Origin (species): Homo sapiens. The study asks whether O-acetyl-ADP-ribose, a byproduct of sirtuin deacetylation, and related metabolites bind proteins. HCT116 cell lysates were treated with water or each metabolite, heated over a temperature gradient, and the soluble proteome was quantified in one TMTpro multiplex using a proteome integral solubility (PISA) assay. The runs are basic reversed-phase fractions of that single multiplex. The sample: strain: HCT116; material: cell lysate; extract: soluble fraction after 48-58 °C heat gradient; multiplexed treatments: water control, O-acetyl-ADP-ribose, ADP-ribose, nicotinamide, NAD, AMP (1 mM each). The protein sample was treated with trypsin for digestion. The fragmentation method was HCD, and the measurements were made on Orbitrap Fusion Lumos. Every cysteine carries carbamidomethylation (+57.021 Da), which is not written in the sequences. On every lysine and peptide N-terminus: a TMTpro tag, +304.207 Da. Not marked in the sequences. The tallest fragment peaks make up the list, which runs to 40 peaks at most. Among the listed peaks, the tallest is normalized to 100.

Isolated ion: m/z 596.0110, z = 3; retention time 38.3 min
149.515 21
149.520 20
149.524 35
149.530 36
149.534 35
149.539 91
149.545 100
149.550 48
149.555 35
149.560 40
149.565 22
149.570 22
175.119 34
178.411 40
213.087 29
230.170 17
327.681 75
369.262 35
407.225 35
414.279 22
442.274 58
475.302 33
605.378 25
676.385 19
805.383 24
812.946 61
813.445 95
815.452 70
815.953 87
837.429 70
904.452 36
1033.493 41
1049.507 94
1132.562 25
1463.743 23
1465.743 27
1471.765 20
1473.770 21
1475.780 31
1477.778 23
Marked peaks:
y(1)	175.12
b(1)++	369.26
b(3)++	475.30
b(5)++	605.38
y(6)	837.43
y(8)	1049.51
Candidates:
- KPDLFLCER 95%
Chemical formula: C68[13C]14H134N16[15N]4O21S; Mass error: +0.4 ppm; Matched intensity: 17%; Protein's organism: Homo sapiens